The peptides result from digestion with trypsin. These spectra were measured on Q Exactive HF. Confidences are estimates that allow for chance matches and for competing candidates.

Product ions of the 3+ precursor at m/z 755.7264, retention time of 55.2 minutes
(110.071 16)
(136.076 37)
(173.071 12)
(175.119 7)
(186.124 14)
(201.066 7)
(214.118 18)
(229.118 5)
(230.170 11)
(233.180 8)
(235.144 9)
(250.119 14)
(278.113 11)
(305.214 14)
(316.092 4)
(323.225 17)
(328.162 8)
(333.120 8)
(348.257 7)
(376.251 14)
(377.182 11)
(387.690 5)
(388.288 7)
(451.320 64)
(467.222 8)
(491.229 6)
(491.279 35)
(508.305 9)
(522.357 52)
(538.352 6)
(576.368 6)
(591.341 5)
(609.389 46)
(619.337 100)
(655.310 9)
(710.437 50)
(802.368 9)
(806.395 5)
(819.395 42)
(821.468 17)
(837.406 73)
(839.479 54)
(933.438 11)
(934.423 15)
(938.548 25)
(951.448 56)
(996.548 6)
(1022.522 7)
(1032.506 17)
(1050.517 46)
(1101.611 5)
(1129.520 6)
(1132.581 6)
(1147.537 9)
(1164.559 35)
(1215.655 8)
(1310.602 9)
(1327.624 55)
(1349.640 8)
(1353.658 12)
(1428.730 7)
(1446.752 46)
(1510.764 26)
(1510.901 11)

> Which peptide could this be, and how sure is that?
[TMTpro]-ADQW[Dioxidation]NVNYVETSAK[TMTpro] (confidence 90%)

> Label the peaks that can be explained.
y1	451.320
y2	522.357
y3	609.389
y4	710.437
y5	839.479
y6	938.548
y7	1101.611
y8	1215.655
b1	376.251
b2	491.279
b3	619.337
b4	837.406
b5	951.448
b6	1050.517
b7	1164.559
b8	1327.624
y5-H2O	821.468
b4-H2O	819.395
b5-H2O	933.438
b5-NH3	934.423
b6-H2O	1032.506
b7-NH3	1147.537
b8-NH3	1310.602
a1	348.257
a3	591.341
a6	1022.522
int NV-CO	186.124
int NV	214.118
int VE	229.118
int NY-CO	250.119
int NY	278.113
int NVN	328.162
int W[Dioxidation]N	333.120
int VNY	377.182
imm Y	136.076
cleaved tag	305.214

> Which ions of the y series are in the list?
y1, y2, y3, y4, y5, y6, y7 and y8.

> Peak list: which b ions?
b1, b2, b3, b4, b5, b6, b7 and b8.

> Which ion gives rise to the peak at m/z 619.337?
The identity of the m/z 619.337 peak is b3: the first 3 residues (ADQ), charge 1+.